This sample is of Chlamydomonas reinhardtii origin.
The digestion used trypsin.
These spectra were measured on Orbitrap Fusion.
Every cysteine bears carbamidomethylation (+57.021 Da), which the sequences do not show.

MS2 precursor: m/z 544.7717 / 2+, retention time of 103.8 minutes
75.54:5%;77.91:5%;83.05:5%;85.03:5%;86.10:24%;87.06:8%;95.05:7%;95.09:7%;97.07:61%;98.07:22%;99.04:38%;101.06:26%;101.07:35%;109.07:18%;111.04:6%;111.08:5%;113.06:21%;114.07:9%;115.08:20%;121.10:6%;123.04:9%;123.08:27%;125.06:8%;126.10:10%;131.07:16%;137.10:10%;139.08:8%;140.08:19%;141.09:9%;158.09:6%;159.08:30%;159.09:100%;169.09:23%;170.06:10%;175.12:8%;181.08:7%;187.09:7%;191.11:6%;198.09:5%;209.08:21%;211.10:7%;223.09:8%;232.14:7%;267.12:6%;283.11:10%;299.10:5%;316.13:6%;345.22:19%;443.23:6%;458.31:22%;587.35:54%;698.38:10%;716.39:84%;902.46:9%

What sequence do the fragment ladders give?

The precursor, m/z 544.7717 with charge state 2+, has neutral mass 1087.529 Da.

y-ion series, C-terminus onward, starting at 19.018 (water plus a proton):
y1 175.12: +156.10 = R
y2 232.14: +57.02 = G
y3 345.22: +113.08 = L/I
y4 458.31: +113.09 = L/I
y5 587.35: +129.04 = E
y6 716.39: +129.04 = E
y7 902.46: +186.07 = W
Taking the last y ion from MH+ leaves 186.08 = possibly W, or A + D, or E + G

From these steps alone: [186.08]WEELLGR. I and L are not distinguished.

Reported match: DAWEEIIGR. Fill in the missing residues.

The gap of 186.08 is DA, calculated 186.064.
Peptide mass: 1087.530 Da (calculated).

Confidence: 0.99
Ions assigned: {"175.12": "y1", "232.14": "y2", "345.22": "y3", "458.31": "y4", "587.35": "y5", "716.39": "y6", "902.46": "y7", "158.09": "y1-NH3", "698.38": "y6-H2O", "443.23": "y7-NH3(2+)", "159.08": "a2", "316.13": "int(WE)", "86.10": "immonium L/I", "159.09": "immonium W"}